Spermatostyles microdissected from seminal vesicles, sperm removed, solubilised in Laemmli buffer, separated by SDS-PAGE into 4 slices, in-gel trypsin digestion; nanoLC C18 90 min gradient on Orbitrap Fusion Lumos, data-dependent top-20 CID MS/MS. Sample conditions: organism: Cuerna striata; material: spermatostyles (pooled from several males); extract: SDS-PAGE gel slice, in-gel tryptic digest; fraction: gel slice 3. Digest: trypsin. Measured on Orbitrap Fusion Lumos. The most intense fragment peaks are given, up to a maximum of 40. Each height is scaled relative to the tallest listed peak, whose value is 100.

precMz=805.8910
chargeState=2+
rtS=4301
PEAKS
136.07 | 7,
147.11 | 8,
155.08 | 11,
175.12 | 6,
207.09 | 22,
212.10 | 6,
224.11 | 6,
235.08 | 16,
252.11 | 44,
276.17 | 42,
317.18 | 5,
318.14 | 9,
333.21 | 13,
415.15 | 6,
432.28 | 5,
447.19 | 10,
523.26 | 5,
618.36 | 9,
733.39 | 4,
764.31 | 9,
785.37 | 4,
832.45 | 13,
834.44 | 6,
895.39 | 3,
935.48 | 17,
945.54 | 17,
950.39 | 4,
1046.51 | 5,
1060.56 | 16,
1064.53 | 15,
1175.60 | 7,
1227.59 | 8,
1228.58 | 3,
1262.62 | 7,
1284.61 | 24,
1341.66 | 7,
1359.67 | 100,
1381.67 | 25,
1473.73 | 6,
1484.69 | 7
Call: unidentified